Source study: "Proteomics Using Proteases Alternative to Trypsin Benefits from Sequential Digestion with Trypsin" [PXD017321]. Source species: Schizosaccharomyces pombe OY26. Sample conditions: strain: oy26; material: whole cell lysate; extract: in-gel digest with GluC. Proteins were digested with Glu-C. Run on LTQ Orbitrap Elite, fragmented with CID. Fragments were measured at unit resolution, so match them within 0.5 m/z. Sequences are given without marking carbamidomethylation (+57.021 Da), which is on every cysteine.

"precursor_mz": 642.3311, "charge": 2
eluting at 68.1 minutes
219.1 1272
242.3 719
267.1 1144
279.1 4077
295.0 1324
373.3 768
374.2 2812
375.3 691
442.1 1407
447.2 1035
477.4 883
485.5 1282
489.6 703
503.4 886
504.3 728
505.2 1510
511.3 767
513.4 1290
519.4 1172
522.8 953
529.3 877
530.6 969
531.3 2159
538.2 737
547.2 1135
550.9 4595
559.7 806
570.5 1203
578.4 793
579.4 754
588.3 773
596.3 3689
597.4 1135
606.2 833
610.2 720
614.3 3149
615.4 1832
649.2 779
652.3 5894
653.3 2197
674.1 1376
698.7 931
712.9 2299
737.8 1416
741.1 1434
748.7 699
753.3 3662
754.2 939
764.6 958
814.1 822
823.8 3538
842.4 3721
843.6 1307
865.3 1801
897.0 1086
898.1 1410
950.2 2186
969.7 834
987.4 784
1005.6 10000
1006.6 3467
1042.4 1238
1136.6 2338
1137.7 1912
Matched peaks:
mz,ion
279.1,y2 +ME
442.1,y3 +Y
652.3,y5 +PL
753.3,y6 +T
1042.4,y9 +STT
242.3,b2 +IK
531.3,b5 +STT
842.4,b8 +TPL
1005.6,b9 +Y
1136.6,b10 +M
538.2,y4-NH3
614.3,b6-H2O
987.4,b9-H2O
653.3,y5 isotope
754.2,y6 isotope
843.6,b8 isotope
1006.6,b9 isotope
1137.7,b10 isotope
Likeliest peptide: IKSTTTPLYME
Conf.: confident
Modifications: none
Intensity explained: 45%
Bonds covered: 6 of 10
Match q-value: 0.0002
Measured neutral mass: 1282.648 Da
Residues whose order the peaks leave open: I1-K2, S3-T5, P7-L8